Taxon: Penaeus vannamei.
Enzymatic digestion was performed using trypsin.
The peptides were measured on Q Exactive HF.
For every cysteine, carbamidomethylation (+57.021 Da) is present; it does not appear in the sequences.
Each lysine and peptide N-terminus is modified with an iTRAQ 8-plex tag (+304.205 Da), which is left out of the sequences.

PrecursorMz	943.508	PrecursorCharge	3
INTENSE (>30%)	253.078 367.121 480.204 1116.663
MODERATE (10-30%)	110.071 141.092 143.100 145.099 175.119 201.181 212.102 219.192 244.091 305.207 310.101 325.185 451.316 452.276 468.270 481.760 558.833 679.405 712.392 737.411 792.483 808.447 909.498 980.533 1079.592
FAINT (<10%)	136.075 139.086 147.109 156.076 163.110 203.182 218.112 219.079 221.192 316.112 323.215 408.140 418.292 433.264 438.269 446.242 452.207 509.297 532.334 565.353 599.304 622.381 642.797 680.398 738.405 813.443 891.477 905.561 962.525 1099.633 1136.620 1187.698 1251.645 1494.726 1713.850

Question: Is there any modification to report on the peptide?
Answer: No, there is none to report.

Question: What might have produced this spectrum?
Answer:
- FGLDATAVGDEGGFAPNILNNK (firm, 99%)

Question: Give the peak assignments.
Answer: int(EGG) = 244.09; int(PNI) = 325.19; int(PNIL) = 438.27; y1 = 451.32; b1 = 452.28; b2 = 509.30; y7^2 = 558.83; y2 = 565.35; b3 = 622.38; y3 = 679.41; b4 = 737.41; y4 = 792.48; b5 = 808.45; b6-H2O = 891.48; y5 = 905.56; b6 = 909.50; b7-H2O = 962.53; b7 = 980.53; b8 = 1079.59; y7-NH3 = 1099.63; y7 = 1116.66; b9 = 1136.62; y8 = 1187.70; b10 = 1251.65; b13 = 1494.73

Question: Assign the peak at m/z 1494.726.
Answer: At m/z 1494.726: b13, corresponding to the first 13 residues (FGLDATAVGDEGG), charge 1+.

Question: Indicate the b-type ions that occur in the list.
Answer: b1, b2, b3, b4, b5, b6, b7, b8, b9, b10 and b13.

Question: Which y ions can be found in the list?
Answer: y1, y2, y3, y4, y5, y7 and y8.